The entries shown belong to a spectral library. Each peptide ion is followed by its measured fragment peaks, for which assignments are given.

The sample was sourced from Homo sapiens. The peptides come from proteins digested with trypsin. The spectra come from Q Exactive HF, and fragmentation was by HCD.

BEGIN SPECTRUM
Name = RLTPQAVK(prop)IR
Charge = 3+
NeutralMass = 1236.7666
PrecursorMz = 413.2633
peak_mz	rel. int.	Annotation
86.097	106	immonium L/I
101.072	34	immonium Q
102.056	45
112.088	56	immonium R-17
115.087	177
120.081	62
129.103	58
140.108	399
143.118	60	internal AV-28
157.109	33	y1-18
157.134	45
167.118	36
171.113	38	internal AV
175.120	300	y1
220.653	196
225.645	38	b4-18^2
226.119	202	internal PQ
234.651	35	b4^2
236.666	44	y3^2
242.198	36	a2
243.165	74
270.193	126	b2
270.219	45	internal K(prop)I-28
276.699	118
278.150	61
284.198	51	internal VK(prop)
284.683	37
286.202	79	y4^2
288.204	306	y2
298.214	35	internal K(prop)I
298.680	88	b5^2
303.239	58
327.214	143
334.199	41	b6^2
343.247	110	a3
353.229	128	b3-18
355.235	57	internal AVK(prop)
359.242	47
371.241	1000	b3
416.756	34
425.763	82	y7-17^2
430.281	49
434.212	36
447.237	33
455.299	70	y3-17
469.730	193
472.326	856	y3
485.321	515
501.315	53
566.784	36
568.359	58	a5
571.394	645	y4
596.353	406	b5
622.370	59
639.397	161	a6
642.432	950	y5
650.364	94	b6-17
658.359	40
667.391	326	b6
695.418	46
753.464	264	y6-17
766.460	63	b7
770.489	94	y6
783.483	62
END SPECTRUM
Estimated probability: 0.90

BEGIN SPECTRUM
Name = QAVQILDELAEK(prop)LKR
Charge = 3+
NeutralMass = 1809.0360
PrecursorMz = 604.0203
peak_mz	rel. int.	Annotation
129.066	143
129.103	172
136.076	122
140.107	1000
155.081	156
157.133	121
171.113	123	internal AV
172.108	202	a2
175.120	650	y1
183.114	139
197.129	135
199.182	129
200.103	172	b2
214.156	177
217.178	229
217.201	223
228.135	491	internal VQ
229.119	181	internal LD
254.151	149
282.145	304	b3-17
284.198	154
299.172	343	b3
303.216	177	y2
303.249	460
358.163	278	internal LDE
400.757	130	y6^2
409.222	213	b4-18
410.208	295	b4-17
411.247	146
412.256	124	internal AVQI
416.299	268	y3
446.273	360
457.298	202	y7^2
498.631	141
512.815	181	y8-18^2
521.818	190	y8^2
522.306	275	b5-18
539.359	198
545.341	291
579.333	341	y9^2
598.018	501	precursor-18^3
600.414	240	y4
635.872	641	y10^2
673.401	135
691.354	129
692.418	567	y11^2
692.928	173
709.402	202
729.466	596	y5
747.929	404	y12-17^2
750.418	263	b7-18
751.409	154	b7-17
753.448	226
756.946	264
787.452	667
800.506	975	y6
805.976	144	y13^2
879.455	360	b8-18
913.584	347	y7
1042.635	267	y8
1157.660	615	y9
1270.737	352	y10
1348.281	136
1383.821	192	y11
END SPECTRUM
Estimated probability: 0.90

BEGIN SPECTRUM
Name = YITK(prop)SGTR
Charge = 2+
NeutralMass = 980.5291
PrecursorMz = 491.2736
peak_mz	rel. int.	Annotation
70.066	213
72.082	119
74.061	35	immonium T
84.082	706
86.097	355	immonium L/I
101.108	52
110.072	86
115.087	37
129.103	427
136.076	583	immonium Y
140.108	625
143.118	139
147.113	74
155.118	37
157.134	65
171.113	35
175.120	154	y1
182.130	33
183.114	54
200.140	127
210.124	29
216.773	49
226.156	92
235.120	32
244.166	274
249.161	703	a2
256.166	77
277.156	133	b2
286.177	43	internal TK(prop)
303.265	30
333.190	52	y3
344.193	29	y6-18^2
353.196	64	y6^2
355.235	63
366.252	31
368.709	74
377.695	66
384.264	35
388.256	31
412.767	40
420.221	244	y4
427.269	35
428.285	37
482.267	37	precursor-18^2
482.750	88
482.821	49
499.327	80
554.367	29
571.395	68
598.394	80
604.342	139	y5
639.361	47
650.389	32
650.888	41
661.363	36
687.390	63
705.391	1000	y6
738.492	103
748.409	32
754.384	113
782.512	72
818.477	100	y7
845.465	41
853.558	93
END SPECTRUM
Estimated probability: 0.90

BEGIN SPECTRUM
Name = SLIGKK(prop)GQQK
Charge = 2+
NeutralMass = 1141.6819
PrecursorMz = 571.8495
peak_mz	rel. int.	Annotation
84.082	259	immonium K-17
86.097	853	immonium L/I
101.072	46	immonium Q
102.056	51
104.054	369
110.072	51
129.103	318	y1-18
130.070	128
130.087	112	y1-17
140.108	209
147.113	236	y1
157.134	80
173.093	48
173.129	947	a2
175.091	403
175.119	111
185.130	48
186.124	129	internal GK
199.182	48
201.089	58
201.124	746	b2
203.086	260
239.116	54
240.135	46
244.167	42
255.146	133
257.162	53	y2-18
258.145	86	y2-17
266.161	66
275.173	42	y2
284.172	136
288.204	53
299.211	42	internal IGK
314.210	66	b3
332.128	72
385.220	151	y3-18
386.739	85	y6^2
415.250	341	y7^2
425.206	49
460.253	217	y4
461.754	150
463.278	107	y8-17^2
470.763	51
471.792	824	y8^2
498.310	116
506.281	142
528.337	109	y9^2
553.348	41
555.329	46
563.350	86
603.315	49
644.375	315	y5
645.386	66
682.428	140
683.461	73
772.467	106	y6
793.467	45
811.473	228
812.465	167	y7-17
829.491	1000	y7
922.499	75
940.512	271
942.577	448	y8
1011.552	178
END SPECTRUM
Estimated probability: 0.90

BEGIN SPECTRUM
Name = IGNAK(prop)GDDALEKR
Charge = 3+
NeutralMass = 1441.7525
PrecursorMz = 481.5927
peak_mz	rel. int.	Annotation
129.103	182
130.087	32
140.107	1000
143.119	33	a2
147.114	39
157.134	74
158.093	27	y1-17
171.113	59	b2
172.073	28
175.119	112	y1
217.082	46
218.151	34
240.172	40
242.151	30
256.167	69
282.182	36
285.157	29	b3
286.179	38
303.215	68	y2
328.209	30
328.714	34
342.226	96
342.729	98
343.196	28
356.194	27	b4
369.250	34
379.239	35
380.743	31
402.273	117
432.258	50	y3
452.233	61	y8^2
460.290	29
466.303	56
469.293	33
471.294	81
474.972	30
488.321	204
537.340	27
538.346	30
544.294	130	y9^2
545.345	74	y4
575.314	55
579.810	78	y10^2
586.392	63
599.361	38	y5-17
599.860	156
616.381	57	y5
636.831	26	y11^2
655.417	35
656.418	35
656.830	40	y12-17^2
665.338	96	y12^2
674.389	32
683.447	271
684.449	289
730.449	30
731.407	51	y6
745.424	35
785.499	27
846.438	28	y7
885.447	35	y8-18
903.454	311	y8
951.610	28
1087.579	39	y9
END SPECTRUM
Estimated probability: 0.90